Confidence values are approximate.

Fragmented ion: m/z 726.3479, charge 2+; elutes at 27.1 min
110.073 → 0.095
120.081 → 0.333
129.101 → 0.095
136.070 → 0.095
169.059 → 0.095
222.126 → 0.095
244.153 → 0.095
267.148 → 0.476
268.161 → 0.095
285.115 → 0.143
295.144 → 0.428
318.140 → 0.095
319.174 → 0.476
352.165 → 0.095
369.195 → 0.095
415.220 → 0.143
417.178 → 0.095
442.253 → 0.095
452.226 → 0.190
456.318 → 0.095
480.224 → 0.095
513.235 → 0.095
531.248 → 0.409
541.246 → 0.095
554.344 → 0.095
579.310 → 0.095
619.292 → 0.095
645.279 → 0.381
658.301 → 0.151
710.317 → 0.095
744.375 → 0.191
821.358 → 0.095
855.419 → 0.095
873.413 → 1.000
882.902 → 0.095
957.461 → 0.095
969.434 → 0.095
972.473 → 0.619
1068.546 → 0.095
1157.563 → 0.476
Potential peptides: {"FFGQVEVNPDGSR": 0.99}
Mods: none
Chemical formula: C64H94N18O21
Calculated mass: 1450.6841 Da
Precursor mass error: -2.0 ppm
Backbone bonds with an ion: 7 of 12
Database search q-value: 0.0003
Order not shown by the fragments: V7-N8, P9-D10, G11-R13
Fragment ions:
110.073 → 0.095 n/a
120.081 → 0.333 imm. F
129.101 → 0.095 n/a
136.070 → 0.095 n/a
169.059 → 0.095 n/a
222.126 → 0.095 n/a
244.153 → 0.095 n/a
267.148 → 0.476 a2
268.161 → 0.095 n/a
285.115 → 0.143 n/a
295.144 → 0.428 b2
318.140 → 0.095 n/a
319.174 → 0.476 y3
352.165 → 0.095 b3
369.195 → 0.095 n/a
415.220 → 0.143 n/a
417.178 → 0.095 y4-NH3
442.253 → 0.095 n/a
452.226 → 0.190 a4
456.318 → 0.095 n/a
480.224 → 0.095 b4
513.235 → 0.095 y5-H2O
531.248 → 0.409 y5
541.246 → 0.095 n/a
554.344 → 0.095 n/a
579.310 → 0.095 n/a
619.292 → 0.095 n/a
645.279 → 0.381 n/a
658.301 → 0.151 n/a
710.317 → 0.095 n/a
744.375 → 0.191 y7
821.358 → 0.095 n/a
855.419 → 0.095 n/a
873.413 → 1.000 y8
882.902 → 0.095 n/a
957.461 → 0.095 n/a
969.434 → 0.095 n/a
972.473 → 0.619 y9
1068.546 → 0.095 n/a
1157.563 → 0.476 y11

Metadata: This sample is of Cicer arietinum origin. Phenol extraction with methanolic ammonium acetate precipitation, TFE-based in-solution trypsin digestion, TiO2 phosphopeptide enrichment; LC-MS/MS on TripleTOF 6600. Sample details: material: seed; extract: TiO2 phosphopeptide enrichment. Digestion was done with trypsin. Note that the instrument was TripleTOF 6600.